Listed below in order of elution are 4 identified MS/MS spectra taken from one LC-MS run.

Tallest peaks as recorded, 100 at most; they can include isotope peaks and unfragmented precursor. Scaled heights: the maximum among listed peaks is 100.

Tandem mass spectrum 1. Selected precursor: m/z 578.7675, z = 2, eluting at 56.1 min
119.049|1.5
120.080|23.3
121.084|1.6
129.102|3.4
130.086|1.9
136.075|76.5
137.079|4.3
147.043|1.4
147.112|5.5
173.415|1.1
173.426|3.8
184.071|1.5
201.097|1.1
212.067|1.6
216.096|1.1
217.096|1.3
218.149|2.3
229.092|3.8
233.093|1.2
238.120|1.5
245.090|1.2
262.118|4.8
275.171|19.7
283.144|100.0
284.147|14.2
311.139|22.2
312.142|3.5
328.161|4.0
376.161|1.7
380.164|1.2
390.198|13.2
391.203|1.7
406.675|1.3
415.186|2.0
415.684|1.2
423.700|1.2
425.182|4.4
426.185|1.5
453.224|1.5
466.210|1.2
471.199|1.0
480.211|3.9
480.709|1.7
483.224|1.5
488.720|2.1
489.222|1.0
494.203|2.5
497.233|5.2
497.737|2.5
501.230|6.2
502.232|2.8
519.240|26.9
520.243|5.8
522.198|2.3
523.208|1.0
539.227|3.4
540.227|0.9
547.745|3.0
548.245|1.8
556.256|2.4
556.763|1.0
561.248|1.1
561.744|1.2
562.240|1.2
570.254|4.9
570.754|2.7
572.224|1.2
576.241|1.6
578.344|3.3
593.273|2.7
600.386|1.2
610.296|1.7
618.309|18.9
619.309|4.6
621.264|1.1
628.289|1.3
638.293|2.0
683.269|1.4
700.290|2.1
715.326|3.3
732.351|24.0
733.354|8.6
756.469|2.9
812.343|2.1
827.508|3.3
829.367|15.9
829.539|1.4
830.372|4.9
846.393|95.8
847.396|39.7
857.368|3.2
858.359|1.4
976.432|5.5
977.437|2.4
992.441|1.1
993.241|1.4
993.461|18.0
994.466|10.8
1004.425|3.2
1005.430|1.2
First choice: YFNNVEDGAK - 99%
PTMs: none; Precursor error: +0.7 ppm; Source protein: Glucan-binding YG repeat protein (ABID13_002364, A0ABV2FXG7); Organism: Enterocloster citroniae; Order not shown by the fragments: none
Matched peaks: 283.144: a2, 846.393: y8, 136.075: imm. Y, 847.396: y8 isotope, 519.240: y5, 732.351: y7, 120.080: imm. F, 311.139: b2, 275.171: y3, 618.309: y6, 993.461: y9, 829.367: y8-17, 284.147: a2 isotope, 390.198: y4, 994.466: y9 isotope, 733.354: y7 isotope, 501.230: y5-18, 520.243: y5 isotope, 976.432: y9-17, 147.112: y1, 497.233: y9^2+, 570.254: precursor-17^2+, 830.372: y8-17 isotope, 262.118: internal FN, 619.309: y6 isotope, 425.182: b3, 137.079: imm. Y isotope, 328.161: internal NNV, 229.092: internal NN, 312.142: b2 isotope, 539.227: b4, 129.102: y1-18, 715.326: y7-17, 502.232: y5-18 isotope, 570.754: precursor-17^2+ isotope, 497.737: y9^2+ isotope, 977.437: y9-17 isotope, 522.198: b4-17, 218.149: y2, 488.720: y9-17^2+, 415.186: y8-17^2+, 638.293: b5, 130.086: y1-17, 376.161: internal FNN, 391.203: y4 isotope, 610.296: a5, 121.084: imm. F isotope, 426.185: b3 isotope, 423.700: y8^2+, 415.684: y8-17^2+ isotope, 621.264: b5-17, 201.097: internal NN-28, 489.222: y9-17^2+ isotope, 540.227: b4 isotope

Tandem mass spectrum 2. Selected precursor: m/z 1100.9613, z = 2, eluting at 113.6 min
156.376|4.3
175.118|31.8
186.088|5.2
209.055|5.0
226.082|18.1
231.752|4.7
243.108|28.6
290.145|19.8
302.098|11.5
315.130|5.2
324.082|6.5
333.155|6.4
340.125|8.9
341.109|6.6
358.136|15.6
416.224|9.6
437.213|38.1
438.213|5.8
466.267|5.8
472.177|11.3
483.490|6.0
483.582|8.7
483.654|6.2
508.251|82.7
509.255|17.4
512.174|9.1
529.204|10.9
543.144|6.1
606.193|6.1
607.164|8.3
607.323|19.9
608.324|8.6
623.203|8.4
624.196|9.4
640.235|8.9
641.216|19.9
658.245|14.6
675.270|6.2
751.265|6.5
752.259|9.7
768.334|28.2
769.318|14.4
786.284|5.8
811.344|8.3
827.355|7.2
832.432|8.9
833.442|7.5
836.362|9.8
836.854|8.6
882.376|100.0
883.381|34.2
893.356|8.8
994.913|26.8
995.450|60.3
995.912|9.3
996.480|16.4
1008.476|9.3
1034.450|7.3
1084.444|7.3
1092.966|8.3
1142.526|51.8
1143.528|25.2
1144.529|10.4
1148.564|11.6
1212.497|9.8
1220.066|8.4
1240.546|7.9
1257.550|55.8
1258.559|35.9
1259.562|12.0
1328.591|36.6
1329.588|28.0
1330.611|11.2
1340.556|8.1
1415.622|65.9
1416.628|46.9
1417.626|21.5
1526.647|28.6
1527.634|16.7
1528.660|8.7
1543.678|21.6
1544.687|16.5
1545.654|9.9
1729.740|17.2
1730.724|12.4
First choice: NQDNGEQSADFINC[+58.0055]VAFDR - 90%
Source protein: Single-stranded DNA-binding protein (CLOSTASPAR_00444, C0CTZ5); Organism: [Clostridium] asparagiforme
Matched peaks: 882.376: y7, 508.251: y4, 1415.622: y12, 995.450: y8, 1257.550: y10, 1142.526: y9, 1416.628: y12 isotope, 437.213: y3, 1328.591: y11, 1258.559: y10 isotope, 883.381: y7 isotope, 175.118: y1, 1526.647: y13-17, 243.108: b2, 768.334: y6, 1329.588: y11 isotope, 1143.528: y9 isotope, 1543.678: y13, 1417.626: y12 2nd isotope, 641.216: b6-17, 607.323: y5, 290.145: y2, 226.082: b2-17, 509.255: y4 isotope, 1729.740: y15, 1544.687: y13 isotope, 358.136: b3, 658.245: b6, 1259.562: y10 2nd isotope, 472.177: b4, 529.204: b5, 1144.529: y9 2nd isotope, 512.174: b5-17, 340.125: b3-18, 640.235: b6-18, 608.324: y5 isotope, 341.109: b3-17, 438.213: y3 isotope, 315.130: internal GEQ

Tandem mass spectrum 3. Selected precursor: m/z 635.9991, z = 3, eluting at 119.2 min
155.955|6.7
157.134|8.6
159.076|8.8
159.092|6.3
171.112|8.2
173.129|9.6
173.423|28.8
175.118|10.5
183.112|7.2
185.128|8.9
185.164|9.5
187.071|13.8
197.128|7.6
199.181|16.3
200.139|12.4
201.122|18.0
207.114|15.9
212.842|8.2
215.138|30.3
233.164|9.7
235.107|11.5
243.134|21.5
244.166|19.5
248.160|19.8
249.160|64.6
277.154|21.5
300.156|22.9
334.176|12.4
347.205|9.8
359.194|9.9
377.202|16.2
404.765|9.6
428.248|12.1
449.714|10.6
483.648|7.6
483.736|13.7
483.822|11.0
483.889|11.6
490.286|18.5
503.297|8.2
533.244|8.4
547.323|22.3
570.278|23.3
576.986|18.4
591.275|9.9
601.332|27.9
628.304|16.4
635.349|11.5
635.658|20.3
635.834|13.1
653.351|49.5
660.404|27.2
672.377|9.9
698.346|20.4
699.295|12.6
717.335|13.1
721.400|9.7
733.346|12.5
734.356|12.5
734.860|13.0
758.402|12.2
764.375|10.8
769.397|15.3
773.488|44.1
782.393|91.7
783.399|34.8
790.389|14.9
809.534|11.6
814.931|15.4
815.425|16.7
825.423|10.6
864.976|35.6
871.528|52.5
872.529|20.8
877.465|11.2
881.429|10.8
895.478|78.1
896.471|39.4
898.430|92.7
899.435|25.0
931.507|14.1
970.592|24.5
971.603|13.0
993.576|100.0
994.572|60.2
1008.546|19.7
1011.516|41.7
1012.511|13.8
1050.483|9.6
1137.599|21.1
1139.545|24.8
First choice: AKPDTNAAEILEYLETK - 99%
PTMs: none; Precursor error: +1.2 ppm; Source protein: thioredoxin-dependent peroxiredoxin (CLOSTASPAR_04203, C0D4K9); Organism: [Clostridium] asparagiforme; Order not shown by the fragments: A1-K2, P3-A7, T16-K17
Matched peaks: 898.430: b9, 782.393: y6, 895.478: y7, 653.351: y5, 1011.516: b10, 783.399: y6 isotope, 899.435: b9 isotope, 1137.599: y9, 698.346: b7, 248.160: y2, 490.286: y4, 377.202: y3, 1012.511: b10 isotope, 200.139: b2, 877.465: y7-18, 764.375: y6-18, 449.714: b9^2+, 359.194: y3-18, 183.112: b2-17

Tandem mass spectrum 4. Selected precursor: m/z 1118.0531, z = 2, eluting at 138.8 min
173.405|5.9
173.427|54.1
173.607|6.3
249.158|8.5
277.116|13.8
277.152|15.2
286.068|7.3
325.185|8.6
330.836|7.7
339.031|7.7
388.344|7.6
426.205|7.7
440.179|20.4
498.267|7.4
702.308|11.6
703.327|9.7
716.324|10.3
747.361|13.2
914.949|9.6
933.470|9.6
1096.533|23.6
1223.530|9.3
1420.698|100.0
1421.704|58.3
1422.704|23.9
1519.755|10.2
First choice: YIFEYVPNLYSVSEENLR - 90%
PTMs: none; Precursor error: +0.9 ppm; Source protein: FMN-binding glutamate synthase family protein (ABID13_000469, A0A3E2VJE2); Organism: Enterocloster citroniae; Order not shown by the fragments: Y1-I2, F3-Y5, P7-L9, S11-V12, S13-R18
Matched peaks: 1420.698: y12, 1421.704: y12 isotope, 1422.704: y12 2nd isotope, 1096.533: y9, 440.179: internal FEY, 277.152: b2, 277.116: internal FE, 747.361: y6, 716.324: b5, 1519.755: y13, 933.470: y8, 325.185: internal PNL, 249.158: a2

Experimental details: Proteolysis was carried out with trypsin. Analysis was carried out on Orbitrap Fusion.